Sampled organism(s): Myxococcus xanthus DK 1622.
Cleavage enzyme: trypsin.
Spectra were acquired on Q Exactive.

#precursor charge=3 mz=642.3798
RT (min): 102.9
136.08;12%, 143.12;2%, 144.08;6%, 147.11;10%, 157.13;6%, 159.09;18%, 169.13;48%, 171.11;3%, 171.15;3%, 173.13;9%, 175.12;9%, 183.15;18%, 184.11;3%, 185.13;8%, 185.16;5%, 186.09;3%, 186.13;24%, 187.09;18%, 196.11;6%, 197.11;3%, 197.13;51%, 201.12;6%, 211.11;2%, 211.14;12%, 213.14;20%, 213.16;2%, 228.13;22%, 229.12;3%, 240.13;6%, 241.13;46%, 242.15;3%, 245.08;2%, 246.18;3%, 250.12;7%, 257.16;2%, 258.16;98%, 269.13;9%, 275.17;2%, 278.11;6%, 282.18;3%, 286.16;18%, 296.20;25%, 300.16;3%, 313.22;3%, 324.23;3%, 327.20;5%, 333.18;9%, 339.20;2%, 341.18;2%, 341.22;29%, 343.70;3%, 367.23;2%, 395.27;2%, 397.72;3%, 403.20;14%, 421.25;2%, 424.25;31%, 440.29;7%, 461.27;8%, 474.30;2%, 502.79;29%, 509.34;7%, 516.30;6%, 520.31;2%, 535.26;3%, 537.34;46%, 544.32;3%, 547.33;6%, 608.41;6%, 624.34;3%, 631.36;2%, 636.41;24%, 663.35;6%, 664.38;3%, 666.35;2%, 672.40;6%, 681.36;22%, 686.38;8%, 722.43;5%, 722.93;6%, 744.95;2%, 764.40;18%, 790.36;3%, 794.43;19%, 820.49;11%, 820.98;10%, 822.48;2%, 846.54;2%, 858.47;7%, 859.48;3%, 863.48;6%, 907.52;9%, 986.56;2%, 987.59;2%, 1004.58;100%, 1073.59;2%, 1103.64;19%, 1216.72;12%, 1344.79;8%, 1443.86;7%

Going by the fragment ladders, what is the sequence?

The neutral mass calculated from the precursor m/z 642.3798 and charge 3+ is 1924.118 Da.

The y ions, taken from the C-terminus, build up from water plus a proton (19.018):
y1 147.11: +128.09 = K
y? 333.18: +186.07 = a gap that fits W, or A + D, or E + G (order open)
y? 461.27: +128.09 = K
y? 624.34: +163.07 = Y
y? 681.36: +57.02 = G
y? 794.43: +113.07 = L/I
y? 907.52: +113.09 = L/I
y? 1004.58: +97.06 = P
y? 1103.64: +99.06 = V
y? 1216.72: +113.08 = L/I
y? 1344.79: +128.07 = Q
y? 1443.86: +99.07 = V
Step from the last y ion to MH+: 481.26 = a gap of unknown composition

From the N-terminus, the b series, with one proton (1.007) as its origin:
b2 286.16: +285.15 = a gap that fits E + R, or V + W (order open)
b? 822.48: +536.32 = a gap of unknown composition

From b 286.16, y 1443.86 and the neutral mass: 196.11 = a gap that fits P + V (order open)

Reading, N- to C-terminus: [gap 285.15][gap 196.11]VQLVPLLGYK[gap 186.07]K (unresolved stretches are given as masses). Each L may be isoleucine.

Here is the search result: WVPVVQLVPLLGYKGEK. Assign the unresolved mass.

Gap 285.15 -> WV (285.148)
Gap 196.11 -> PV (196.121)
Gap 186.07 -> GE (186.064)
Peptide mass: 1924.119 Da (calculated).

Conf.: 0.99
Peak identities: 1004.58 = y9 | 258.16 = a2 | 537.34 = int PVVQL | 424.25 = int PVVQ | 502.79 = y9++ | 341.22 = int VQL | 296.20 = int VPV | 636.41 = int PVVQLV | 681.36 = y6 | 1103.64 = y10 | 794.43 = y7 | 159.09 = immonium W | 286.16 = b2 | 136.08 = immonium Y | 1216.72 = y11 | 820.49 = y15++ | 147.11 = y1 | 907.52 = y8 | 333.18 = y3 | 461.27 = y4 | 1344.79 = y12 | 1443.86 = y13 | 440.29 = int VVQL | 547.33 = y15+++ | 663.35 = y6-H2O | 722.93 = y13++ isotope | 722.43 = y13++ | 327.20 = int VVQ | 397.72 = y7++ | 544.32 = int PLLGY | 664.38 = y12-NH3++ | 324.23 = int PLL | 624.34 = y5 | 822.48 = b7 | 341.18 = y6++ | 986.56 = y9-H2O | 395.27 = int VPVV